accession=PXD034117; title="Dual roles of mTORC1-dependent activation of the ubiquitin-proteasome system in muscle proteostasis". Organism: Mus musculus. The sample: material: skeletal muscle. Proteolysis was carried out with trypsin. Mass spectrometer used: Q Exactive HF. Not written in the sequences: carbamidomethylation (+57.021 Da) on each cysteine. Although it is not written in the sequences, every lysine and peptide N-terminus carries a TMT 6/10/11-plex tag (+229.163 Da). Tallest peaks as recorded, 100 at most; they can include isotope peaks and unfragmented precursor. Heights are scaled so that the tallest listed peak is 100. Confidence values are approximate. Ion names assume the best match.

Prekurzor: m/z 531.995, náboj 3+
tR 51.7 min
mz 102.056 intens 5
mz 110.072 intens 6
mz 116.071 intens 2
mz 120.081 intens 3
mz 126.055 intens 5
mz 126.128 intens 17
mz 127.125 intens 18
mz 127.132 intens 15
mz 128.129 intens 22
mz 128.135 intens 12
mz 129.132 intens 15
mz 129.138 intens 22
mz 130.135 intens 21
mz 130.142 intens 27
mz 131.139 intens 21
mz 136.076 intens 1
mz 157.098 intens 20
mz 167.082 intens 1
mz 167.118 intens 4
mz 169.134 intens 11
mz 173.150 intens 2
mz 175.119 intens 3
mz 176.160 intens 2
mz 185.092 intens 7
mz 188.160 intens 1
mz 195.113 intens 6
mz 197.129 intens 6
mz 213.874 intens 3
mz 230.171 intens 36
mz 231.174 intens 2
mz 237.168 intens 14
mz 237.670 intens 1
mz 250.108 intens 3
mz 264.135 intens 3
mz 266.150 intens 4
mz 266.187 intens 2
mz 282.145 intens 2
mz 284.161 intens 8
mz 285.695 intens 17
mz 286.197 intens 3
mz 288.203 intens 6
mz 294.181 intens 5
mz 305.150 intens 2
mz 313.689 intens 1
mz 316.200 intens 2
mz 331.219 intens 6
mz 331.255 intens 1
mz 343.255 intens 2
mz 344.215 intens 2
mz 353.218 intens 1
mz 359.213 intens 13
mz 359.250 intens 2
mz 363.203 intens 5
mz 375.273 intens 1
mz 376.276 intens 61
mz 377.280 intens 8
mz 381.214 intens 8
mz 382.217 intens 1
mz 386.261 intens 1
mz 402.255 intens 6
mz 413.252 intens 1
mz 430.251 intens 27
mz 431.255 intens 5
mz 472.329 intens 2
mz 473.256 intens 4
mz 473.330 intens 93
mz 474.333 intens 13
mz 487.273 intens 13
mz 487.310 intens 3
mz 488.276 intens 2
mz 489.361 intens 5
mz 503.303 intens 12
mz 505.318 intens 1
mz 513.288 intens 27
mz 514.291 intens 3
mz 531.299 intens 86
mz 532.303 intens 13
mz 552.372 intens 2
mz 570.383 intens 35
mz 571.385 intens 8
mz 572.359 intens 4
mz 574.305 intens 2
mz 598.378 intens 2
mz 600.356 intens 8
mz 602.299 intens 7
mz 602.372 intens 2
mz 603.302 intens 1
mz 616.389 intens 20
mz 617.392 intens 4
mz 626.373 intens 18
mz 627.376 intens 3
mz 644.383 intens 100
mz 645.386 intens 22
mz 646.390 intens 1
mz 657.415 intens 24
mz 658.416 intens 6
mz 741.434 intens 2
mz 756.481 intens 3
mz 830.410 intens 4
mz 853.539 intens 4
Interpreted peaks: 376.276 y1+, 473.330 y2+, 237.168 y2++, 570.383 y3+, 285.695 y3++, 657.415 y4+, 756.481 y5+, 853.539 y6+, 359.213 b1+, 430.251 b2+, 644.383 b4+, 741.434 b5+, 359.250 y1-NH3+, 552.372 y3-H2O+, 513.288 b3-H2O+, 626.373 b4-H2O+, 331.219 a1+, 402.255 a2+, 503.303 a3+, 616.389 a4+, 157.098 int SP-CO, 167.082 int SP-H2O, 167.118 int PP-CO, 169.134 int PV-CO, 185.092 int SP, 195.113 int PP, 197.129 int PV, 264.135 int SPP-H2O, 266.150 int PVS-H2O, 282.145 int SPP, 284.161 int PVS, 294.181 int PPV, 381.214 int PPVS, 102.056 Imm-E, 230.171 intact tag, 126.128 tag reporter, 127.125 tag reporter, 127.132 tag reporter, 128.129 tag reporter, 128.135 tag reporter, 129.132 tag reporter, 129.138 tag reporter, 130.135 tag reporter, 130.142 tag reporter, 131.139 tag reporter, 231.174 intact tag isotope, 237.670 y2++ isotope, 286.197 y3++ isotope, 377.280 y1+ isotope, 382.217 int PPVS isotope, 431.255 b2+ isotope, 474.333 y2+ isotope, 514.291 b3-H2O+ isotope, 571.385 y3+ isotope, 617.392 a4+ isotope, 627.376 b4-H2O+ isotope, 645.386 b4+ isotope, 646.390 b4+ 2nd isotope, 658.416 y4+ isotope
Hits:
1) EATLPPVSPPK - 99%
Cleavages seen: 9 of 10 | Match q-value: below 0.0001 | Precursor neutral mass: 1592.963 Da